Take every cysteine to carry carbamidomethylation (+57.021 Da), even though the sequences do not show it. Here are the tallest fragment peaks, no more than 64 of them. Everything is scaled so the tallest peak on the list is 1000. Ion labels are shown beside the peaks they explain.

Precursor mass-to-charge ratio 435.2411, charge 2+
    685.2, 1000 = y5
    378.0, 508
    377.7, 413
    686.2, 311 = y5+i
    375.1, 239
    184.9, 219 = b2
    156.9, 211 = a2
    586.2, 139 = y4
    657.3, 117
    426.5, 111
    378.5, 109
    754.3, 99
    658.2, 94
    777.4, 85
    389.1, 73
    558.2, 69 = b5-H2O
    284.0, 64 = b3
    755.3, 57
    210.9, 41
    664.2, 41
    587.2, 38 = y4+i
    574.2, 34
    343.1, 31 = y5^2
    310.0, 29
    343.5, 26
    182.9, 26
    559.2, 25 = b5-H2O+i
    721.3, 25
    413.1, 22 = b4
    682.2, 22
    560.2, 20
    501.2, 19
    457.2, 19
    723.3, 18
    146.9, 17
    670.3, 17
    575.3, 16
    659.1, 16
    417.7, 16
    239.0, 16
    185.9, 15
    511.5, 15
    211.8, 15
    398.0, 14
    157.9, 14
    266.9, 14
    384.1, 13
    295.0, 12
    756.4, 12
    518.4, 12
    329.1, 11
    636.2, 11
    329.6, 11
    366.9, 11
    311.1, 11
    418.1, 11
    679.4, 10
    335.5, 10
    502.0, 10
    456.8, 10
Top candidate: IAVEYFK
Est. probability: 45%
Alternative assignments: AIVEFYK, probability 20%
Observed mass: 868.468 Da

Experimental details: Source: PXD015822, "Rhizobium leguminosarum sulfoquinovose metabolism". The sample under study is from Rhizobium cf. leguminosarum. The sample: material: whole cell lysate; treatment: sulfoquinovose. Digestion protease: trypsin. Setup: LTQ Orbitrap Elite, CID. Fragment tolerance: 0.5 m/z.